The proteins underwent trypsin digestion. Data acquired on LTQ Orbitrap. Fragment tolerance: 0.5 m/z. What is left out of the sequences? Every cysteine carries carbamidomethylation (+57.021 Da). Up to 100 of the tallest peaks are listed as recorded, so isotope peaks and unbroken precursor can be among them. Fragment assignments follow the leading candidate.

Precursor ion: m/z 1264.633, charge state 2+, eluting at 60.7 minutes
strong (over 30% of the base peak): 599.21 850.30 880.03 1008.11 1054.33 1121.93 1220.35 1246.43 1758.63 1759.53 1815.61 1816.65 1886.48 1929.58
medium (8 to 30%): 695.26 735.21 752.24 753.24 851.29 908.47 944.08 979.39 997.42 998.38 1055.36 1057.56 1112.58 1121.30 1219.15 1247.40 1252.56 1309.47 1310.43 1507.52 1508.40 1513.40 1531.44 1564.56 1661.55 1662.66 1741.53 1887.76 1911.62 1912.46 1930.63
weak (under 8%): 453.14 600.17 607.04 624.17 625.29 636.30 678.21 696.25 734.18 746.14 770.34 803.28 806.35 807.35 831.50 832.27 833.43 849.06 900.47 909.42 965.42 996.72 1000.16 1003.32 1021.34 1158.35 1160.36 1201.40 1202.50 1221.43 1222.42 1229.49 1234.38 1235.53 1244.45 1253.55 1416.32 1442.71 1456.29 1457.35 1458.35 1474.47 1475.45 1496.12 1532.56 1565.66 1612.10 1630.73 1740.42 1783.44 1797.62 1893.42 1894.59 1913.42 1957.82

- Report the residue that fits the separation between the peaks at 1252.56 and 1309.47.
  For a gap of 56.91, the match is glycine (G), with residue mass 57.02.

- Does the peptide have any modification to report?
  None to report.

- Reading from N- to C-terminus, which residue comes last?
  Lysine, symbol K.

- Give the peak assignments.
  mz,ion
599.21,y7
600.17,y7 isotope
624.17,b8-H2O
695.26,b9-H2O
696.25,b9-H2O isotope
746.14,y8
752.24,b10-H2O
803.28,y9
849.06,b11-H2O
850.30,b11-NH3
851.29,b11-NH3 isotope
880.03,y20^2+
908.47,y21^2+
944.08,y22^2+
979.39,y23^2+ or y11-H2O
997.42,y11
998.38,y11 isotope
1003.32,b13-H2O
1008.11,y24^2+
1021.34,b13
1054.33,y12
1055.36,y12 isotope
1057.56,y25^2+
1112.58,y27-H2O^2+
1121.93,y27^2+
1201.40,b15-H2O
1219.15,b15
1234.38,y14-H2O
1252.56,y14
1253.55,y14 isotope
1309.47,y15
1310.43,y15 isotope
1456.29,b18-H2O
1474.47,b18
1475.45,b18 isotope
1507.52,y17
1508.40,y17 isotope
1513.40,b19-H2O
1531.44,b19
1532.56,b19 isotope
1564.56,y18
1565.66,y18 isotope
1661.55,y19
1662.66,y19 isotope
1741.53,y20-NH3
1758.63,y20
1759.53,y20 isotope
1797.62,y21-H2O
1815.61,y21
1816.65,y21 isotope
1886.48,y22
1911.62,b23-H2O
1912.46,b23-H2O isotope
1929.58,b23
1930.63,b23 isotope
1957.82,y23

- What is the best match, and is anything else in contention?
  GNDGAVGAAGPPGPTGPTGPPGFPGAVGAK
Certainty: 99%
Other contenders: none in contention

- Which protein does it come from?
  Collagen alpha-1(I) chain (Col1a1, P11087), residues 312 to 341.

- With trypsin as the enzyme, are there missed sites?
  None present.

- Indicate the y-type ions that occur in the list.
  y7, y8, y9, y11, y12, y14, y15, y17, y18, y19, y20, y21, y22, y23, y24, y25 and y27.

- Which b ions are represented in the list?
  b13, b15, b18, b19 and b23.